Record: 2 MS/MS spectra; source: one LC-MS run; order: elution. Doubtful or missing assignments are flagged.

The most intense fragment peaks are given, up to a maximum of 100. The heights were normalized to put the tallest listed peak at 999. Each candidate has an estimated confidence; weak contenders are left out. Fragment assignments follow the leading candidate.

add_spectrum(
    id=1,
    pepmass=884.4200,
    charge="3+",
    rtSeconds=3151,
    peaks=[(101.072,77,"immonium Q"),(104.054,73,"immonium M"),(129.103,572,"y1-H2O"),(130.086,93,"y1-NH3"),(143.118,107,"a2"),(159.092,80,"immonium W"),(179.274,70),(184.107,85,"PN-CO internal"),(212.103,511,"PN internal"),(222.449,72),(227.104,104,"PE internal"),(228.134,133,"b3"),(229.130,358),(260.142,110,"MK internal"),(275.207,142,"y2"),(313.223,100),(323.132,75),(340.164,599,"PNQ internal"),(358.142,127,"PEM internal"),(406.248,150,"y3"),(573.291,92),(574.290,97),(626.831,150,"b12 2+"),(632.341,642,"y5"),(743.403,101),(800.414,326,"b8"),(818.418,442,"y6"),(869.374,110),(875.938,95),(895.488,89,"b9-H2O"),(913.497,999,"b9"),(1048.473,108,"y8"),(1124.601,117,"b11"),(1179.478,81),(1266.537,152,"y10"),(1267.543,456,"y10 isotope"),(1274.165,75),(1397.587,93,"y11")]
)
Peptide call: GLGLKSDELPNQMSMDDWPEMKK isolated at M+2 (prob. 98%)

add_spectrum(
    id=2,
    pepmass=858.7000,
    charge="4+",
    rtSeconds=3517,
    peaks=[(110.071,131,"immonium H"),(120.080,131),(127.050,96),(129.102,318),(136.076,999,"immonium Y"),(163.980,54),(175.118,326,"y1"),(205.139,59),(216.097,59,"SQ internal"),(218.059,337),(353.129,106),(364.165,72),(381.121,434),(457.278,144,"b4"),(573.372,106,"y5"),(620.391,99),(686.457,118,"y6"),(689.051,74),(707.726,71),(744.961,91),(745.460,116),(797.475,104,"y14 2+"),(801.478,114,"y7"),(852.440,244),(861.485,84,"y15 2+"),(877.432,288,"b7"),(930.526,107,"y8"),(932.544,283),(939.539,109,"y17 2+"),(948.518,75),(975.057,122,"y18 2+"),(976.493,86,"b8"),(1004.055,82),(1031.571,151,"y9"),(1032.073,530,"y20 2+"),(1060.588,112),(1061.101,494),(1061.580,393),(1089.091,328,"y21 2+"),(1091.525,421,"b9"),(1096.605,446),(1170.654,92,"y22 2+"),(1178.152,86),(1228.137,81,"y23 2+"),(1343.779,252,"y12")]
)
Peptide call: KSQIQEYVDYNGGAGVQHIALKTEDIITAIR isolated at M+1 (prob. 60%) or KSQIQEYVDYN[Deamidated]GGAGVQHIALKTEDIITAIR (prob. 35%)

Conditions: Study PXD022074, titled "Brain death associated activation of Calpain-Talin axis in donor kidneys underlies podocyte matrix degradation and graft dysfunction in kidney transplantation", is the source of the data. Derived from Homo sapiens. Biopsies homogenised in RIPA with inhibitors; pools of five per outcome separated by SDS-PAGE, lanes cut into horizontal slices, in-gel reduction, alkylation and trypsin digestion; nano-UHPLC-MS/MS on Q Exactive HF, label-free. Cleavage enzyme: trypsin. Acquired on Q Exactive HF.